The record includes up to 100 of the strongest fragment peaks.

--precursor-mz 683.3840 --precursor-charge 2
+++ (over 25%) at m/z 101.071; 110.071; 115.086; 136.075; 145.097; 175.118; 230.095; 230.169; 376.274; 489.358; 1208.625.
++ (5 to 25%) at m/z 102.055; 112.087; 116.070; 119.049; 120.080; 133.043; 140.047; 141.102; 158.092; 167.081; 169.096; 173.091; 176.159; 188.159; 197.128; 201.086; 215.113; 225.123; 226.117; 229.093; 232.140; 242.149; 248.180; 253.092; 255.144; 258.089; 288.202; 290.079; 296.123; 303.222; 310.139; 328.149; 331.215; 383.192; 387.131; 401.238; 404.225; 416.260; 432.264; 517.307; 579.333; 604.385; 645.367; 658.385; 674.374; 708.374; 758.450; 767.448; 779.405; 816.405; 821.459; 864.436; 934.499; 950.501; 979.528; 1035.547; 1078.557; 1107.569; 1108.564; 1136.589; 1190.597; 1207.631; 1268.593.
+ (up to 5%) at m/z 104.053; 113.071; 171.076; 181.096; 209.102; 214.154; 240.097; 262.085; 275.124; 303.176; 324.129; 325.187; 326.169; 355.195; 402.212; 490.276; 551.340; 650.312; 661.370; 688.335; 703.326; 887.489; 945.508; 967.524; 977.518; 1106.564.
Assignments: y1 +R 175.118, y2 +I 288.202, y3 +Q 416.260, y5 +LE 658.385, y7 +FE 934.499, y8 +T 1035.547, b1 +[TMT6plex]-T 331.215, b2 +T 432.264, b3 +F 579.333, b4 +E 708.374, b5 +L 821.459, b6 +E 950.501, b7 +Q 1078.557, y1-NH3 158.092, a1 303.222, a3 551.340, parent-H2O++ 674.374, imm Q 101.071, imm E 102.055, imm R-NH3 112.087, imm F 120.080, intact tag 230.169
Candidate sequences:
  [TMT6plex]-TTFELEQIR [99%]
PTMs: a TMT 6/10/11-plex tag on the N-terminus
Molecular formula: C58[13C]4H101N14[15N]O19
Monoisotopic mass: 1364.7503 Da
Precursor mass error: +2.3 ppm
Share of listed intensity explained: 27%
Bonds covered: 8 of 8
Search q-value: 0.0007
Protein match: DUF4795 domain-containing protein (NEMVEDRAFT_v1g211802, A7SG74)
Residues: 770-778
Species: Nematostella vectensis
Observed mass: 1364.753 Da
Specificity: one end was not made by the enzyme

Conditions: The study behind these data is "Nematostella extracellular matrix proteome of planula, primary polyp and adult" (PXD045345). The origin of the sample is Nematostella vectensis. The sample: material: decellularized mesoglea (extracellular matrix). Protein cleavage by trypsin. Analysis was carried out on Q Exactive.